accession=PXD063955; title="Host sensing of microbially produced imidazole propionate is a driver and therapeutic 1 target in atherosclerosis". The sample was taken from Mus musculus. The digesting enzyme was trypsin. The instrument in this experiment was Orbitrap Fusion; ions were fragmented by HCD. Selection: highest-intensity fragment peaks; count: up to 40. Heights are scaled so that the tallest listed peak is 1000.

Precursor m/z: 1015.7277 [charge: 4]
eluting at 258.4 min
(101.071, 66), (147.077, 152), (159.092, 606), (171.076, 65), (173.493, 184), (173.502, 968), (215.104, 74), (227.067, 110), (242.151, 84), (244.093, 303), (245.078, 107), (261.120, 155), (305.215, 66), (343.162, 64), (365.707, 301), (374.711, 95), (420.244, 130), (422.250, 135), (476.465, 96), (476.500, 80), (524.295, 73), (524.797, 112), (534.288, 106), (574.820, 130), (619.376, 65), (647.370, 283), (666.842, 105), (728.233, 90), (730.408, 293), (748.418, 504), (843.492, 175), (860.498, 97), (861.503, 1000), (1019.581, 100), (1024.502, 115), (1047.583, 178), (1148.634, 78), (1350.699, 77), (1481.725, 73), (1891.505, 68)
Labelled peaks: [(101.07, "immonium Q"), (147.08, "y1"), (159.09, "immonium W"), (215.10, "internal DV"), (227.07, "internal ED-H2O"), (242.15, "internal LQ"), (244.09, "y2-NH3"), (245.08, "internal ED"), (261.12, "y2"), (305.22, "tag ion"), (343.16, "internal QDV"), (420.24, "b1"), (534.29, "b2"), (619.38, "a3"), (647.37, "b3"), (730.41, "b4-H2O"), (748.42, "b4"), (843.49, "b5-H2O"), (861.50, "b5"), (1047.58, "b6"), (1148.63, "b7"), (1350.70, "b9"), (1481.73, "b10")]
Interpretation: (tmtpro)-DNLTLWTSDMQGDGEEQNK(tmtpro)EALQDVEDENQ
Match probability: 0.90
Modified residues: a TMTpro tag on the N-terminus and a TMTpro tag on K19; Calculated mass: 4058.8784 Da; Share of listed intensity explained: 63%; Bonds covered: 11 of 29; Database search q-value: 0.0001; Source protein: 14-3-3 protein epsilon (Ywhae, P62259); Protein positions: 226-255; Organism: Mus musculus; Precursor neutral mass: 4058.882 Da; Order not fixed by the main ion series: S8-D9, Q11-E28